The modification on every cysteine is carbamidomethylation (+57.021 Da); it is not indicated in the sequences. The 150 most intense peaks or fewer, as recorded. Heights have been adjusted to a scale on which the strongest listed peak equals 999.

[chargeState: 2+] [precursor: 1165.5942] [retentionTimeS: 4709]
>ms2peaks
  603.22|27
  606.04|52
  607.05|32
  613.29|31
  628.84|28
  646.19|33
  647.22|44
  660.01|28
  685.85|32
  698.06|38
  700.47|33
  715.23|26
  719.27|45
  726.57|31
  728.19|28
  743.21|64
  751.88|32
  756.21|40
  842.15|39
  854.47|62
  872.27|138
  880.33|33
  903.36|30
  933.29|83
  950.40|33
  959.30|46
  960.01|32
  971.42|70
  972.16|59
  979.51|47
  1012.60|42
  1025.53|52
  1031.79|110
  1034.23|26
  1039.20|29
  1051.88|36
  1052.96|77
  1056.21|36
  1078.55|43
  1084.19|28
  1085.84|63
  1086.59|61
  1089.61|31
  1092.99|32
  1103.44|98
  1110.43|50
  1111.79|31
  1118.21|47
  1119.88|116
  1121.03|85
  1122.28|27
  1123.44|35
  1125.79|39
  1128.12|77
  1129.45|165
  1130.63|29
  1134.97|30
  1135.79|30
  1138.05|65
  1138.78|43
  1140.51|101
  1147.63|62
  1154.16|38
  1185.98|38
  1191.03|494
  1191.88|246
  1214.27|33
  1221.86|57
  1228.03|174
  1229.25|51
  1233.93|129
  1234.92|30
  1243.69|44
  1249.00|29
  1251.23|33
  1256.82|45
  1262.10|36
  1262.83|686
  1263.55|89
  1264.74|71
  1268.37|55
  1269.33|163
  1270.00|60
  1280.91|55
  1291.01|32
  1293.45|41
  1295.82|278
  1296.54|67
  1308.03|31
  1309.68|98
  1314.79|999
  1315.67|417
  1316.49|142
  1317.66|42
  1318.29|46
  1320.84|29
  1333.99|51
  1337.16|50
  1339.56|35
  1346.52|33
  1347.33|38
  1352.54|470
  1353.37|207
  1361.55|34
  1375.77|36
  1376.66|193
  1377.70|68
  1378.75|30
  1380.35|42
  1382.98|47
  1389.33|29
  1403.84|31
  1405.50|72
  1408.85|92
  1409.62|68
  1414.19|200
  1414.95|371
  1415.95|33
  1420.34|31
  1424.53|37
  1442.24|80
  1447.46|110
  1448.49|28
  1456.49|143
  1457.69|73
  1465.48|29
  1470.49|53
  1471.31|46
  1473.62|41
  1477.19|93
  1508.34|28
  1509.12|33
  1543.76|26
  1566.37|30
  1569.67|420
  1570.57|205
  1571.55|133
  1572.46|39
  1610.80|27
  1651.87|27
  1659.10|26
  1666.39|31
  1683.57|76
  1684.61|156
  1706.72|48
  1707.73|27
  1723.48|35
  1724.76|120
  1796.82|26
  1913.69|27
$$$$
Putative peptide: no confident match

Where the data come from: The proteins were cleaved with trypsin. The experiment used CID for fragmentation. Fragment masses are of low resolution, good to about 0.5 m/z.